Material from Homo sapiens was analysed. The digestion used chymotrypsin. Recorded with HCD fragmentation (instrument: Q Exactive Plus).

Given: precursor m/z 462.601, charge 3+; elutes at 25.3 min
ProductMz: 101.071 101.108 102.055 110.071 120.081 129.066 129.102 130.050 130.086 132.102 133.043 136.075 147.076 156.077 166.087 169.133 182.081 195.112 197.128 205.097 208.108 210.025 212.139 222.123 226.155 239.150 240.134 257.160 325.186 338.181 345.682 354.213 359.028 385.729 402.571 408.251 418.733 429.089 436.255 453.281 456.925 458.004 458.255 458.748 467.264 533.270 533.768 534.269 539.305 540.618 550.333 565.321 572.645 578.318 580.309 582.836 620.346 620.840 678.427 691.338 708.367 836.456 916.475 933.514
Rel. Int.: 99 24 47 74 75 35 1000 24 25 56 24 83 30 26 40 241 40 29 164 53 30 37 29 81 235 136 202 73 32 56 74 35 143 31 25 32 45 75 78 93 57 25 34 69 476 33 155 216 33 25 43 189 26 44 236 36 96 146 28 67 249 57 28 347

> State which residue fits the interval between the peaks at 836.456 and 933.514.
Between the peaks lies a gap of 97.058, matching proline (P), for which the residue mass is 97.053.

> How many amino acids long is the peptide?
11 amino acid residues.

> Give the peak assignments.
182.081: y(1) +Y
338.181: y(2) +R
580.309: y(4) +IE
708.367: y(5) +Q
836.456: y(6) +K
418.733: y(6)^2
933.514: y(7) +P
467.264: y(7)^2
565.321: y(9)^2 +PV
257.160: b(2) +KQ
354.213: b(3) +P
453.281: b(4) +V
550.333: b(5) +P
678.427: b(6) +K
691.338: y(5)-NH3
345.682: y(5)-H2O^2
458.255: y(7)-H2O^2
458.748: y(7)-NH3^2
620.346: y(10)-H2O^2
620.840: y(10)-NH3^2
239.150: b(2)-H2O
240.134: b(2)-NH3
120.081: b(2)-H2O^2
436.255: b(4)-NH3
101.108: a(1)
456.925: parent-NH3^3
169.133: internal PV-CO
197.128: internal PV
226.155: internal PK
325.186: internal QPV
101.071: imm(Q)
102.055: imm(E)
136.075: imm(Y)

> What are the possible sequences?
KQPVPKQIERY
Confidence: secure

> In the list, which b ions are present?
b2, b3, b4, b5 and b6.

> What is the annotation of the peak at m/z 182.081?
Peak at m/z 182.081, assigned y(1): the last residue (Y), charge 1+.

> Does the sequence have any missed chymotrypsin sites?
Zero.